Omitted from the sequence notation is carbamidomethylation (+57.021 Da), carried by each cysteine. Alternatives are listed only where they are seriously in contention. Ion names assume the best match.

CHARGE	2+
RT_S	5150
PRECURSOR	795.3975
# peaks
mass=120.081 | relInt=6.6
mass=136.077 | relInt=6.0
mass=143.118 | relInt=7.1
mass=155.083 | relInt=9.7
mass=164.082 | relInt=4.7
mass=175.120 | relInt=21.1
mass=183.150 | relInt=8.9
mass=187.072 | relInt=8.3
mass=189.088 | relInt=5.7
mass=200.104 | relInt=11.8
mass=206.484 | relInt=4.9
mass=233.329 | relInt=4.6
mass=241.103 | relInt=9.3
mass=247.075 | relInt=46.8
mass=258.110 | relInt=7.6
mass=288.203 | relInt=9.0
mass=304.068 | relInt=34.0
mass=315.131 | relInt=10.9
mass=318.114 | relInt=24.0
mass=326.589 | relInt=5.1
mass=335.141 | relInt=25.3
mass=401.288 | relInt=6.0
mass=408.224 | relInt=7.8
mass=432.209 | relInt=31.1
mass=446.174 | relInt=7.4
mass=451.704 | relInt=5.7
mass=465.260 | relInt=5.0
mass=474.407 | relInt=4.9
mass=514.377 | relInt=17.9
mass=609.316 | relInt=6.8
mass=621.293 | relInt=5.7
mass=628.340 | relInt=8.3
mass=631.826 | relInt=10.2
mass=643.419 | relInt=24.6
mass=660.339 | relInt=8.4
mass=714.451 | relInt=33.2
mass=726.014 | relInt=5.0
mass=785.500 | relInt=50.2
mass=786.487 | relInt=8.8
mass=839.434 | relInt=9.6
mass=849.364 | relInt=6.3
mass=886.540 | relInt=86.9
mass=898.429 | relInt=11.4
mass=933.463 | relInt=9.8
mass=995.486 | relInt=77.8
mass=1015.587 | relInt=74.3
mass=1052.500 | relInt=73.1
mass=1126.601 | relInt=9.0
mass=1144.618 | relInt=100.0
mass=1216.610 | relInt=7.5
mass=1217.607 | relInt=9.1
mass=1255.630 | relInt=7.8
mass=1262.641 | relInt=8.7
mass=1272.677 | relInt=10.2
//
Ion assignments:
175.120 → y1
187.072 → internal DA
200.104 → internal AQ
247.075 → b2
258.110 → internal QE
288.203 → y2
315.131 → internal DAQ
318.114 → b3
401.288 → y3
446.174 → b4
514.377 → y4
628.340 → y11-NH3++
643.419 → y5
714.451 → y6
785.500 → y7
886.540 → y8
1015.587 → y9
1126.601 → y10-H2O
1144.618 → y10
1255.630 → y11-NH3
1272.677 → y11
Likeliest peptide: MDAQEETAAEILLR
Confidence in the match: 99%
Mods: none
Monoisotopic mass: 1588.7767 Da
Matched intensity: 56%
Taxon: Mus musculus
Measured neutral mass: 1588.780 Da
Order not fixed by the main ion series: M1-D2

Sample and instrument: The material is from Mus musculus. Conditions of this sample: strain: C57BL/6J; genotype: wild type; material: peritoneum; site: original labeled patch; treatment: surface matrix labeling with NHS-biotin and distant injury; time: 24 hours post injury; extract: streptavidin pulldown of biotin-labeled matrix. Protease: trypsin. Measured on Q Exactive HF (HCD).